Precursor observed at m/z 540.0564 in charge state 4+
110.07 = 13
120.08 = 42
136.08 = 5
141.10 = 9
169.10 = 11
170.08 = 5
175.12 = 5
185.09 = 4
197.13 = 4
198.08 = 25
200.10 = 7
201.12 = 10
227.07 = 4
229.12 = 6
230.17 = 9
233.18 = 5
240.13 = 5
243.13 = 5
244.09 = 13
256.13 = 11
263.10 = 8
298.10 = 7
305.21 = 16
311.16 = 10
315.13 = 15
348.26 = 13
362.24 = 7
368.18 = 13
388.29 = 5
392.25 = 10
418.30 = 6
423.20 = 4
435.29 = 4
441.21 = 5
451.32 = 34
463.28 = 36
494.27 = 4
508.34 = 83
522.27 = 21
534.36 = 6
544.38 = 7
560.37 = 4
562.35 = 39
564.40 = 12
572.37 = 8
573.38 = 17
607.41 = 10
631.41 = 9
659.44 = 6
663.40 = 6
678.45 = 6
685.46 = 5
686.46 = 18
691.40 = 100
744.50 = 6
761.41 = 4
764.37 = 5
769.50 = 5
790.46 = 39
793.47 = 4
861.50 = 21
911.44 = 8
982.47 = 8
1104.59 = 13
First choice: (+304.21)-SAVEVAQDIFDAVGK(+304.21)
Certainty: 99%
Also possible: none
Chemical formula: C84[13C]14H159N19[15N]4O30
Calculated monoisotopic mass: 2156.1974 Da
Precursor error: -0.4 ppm
Intensity explained: 61%
Bond coverage: 12 of 14
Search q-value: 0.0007
Protein: Dehydrogenase/reductase SDR family member 7B (Dhrs7b, Q5RJY4)
Fragment annotation: imm F (120.08) | internal-AQ (200.10) | internal-VE-28 (201.12) | internal-VE (229.12) | internal-QD (244.09) | internal-FD (263.10) | tag ion (305.21) | internal-AQD (315.13) | b1 (392.25) | a2 (435.29) | y1 (451.32) | b2 (463.28) | y2 (508.34) | a3 (534.36) | b3 (562.35) | y3 (607.41) | a4 (663.40) | y4 (678.45) | b4 (691.40) | b5 (790.46) | y5 (793.47) | b6 (861.50) | b8 (1104.59)

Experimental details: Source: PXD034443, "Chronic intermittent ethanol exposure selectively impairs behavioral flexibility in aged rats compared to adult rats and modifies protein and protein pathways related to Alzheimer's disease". Derived from Rattus norvegicus. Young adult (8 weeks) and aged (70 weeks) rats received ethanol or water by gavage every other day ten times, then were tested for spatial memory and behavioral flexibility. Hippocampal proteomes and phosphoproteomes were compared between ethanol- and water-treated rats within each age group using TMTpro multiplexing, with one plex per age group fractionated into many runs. Hippocampus homogenized in 8 M urea/HEPES by sonication, reduced with TCEP, alkylated with iodoacetamide, trypsin digested; TMTpro labelled, fractionated, phosphopeptides enriched for phospho runs; analysed on Q Exactive HF. Sample conditions: material: hippocampus; time: aged (70 weeks old at start); tmt mix: ethanol gavage and water gavage rats; fraction: 4. Protease: trypsin. Spectra from Q Exactive HF.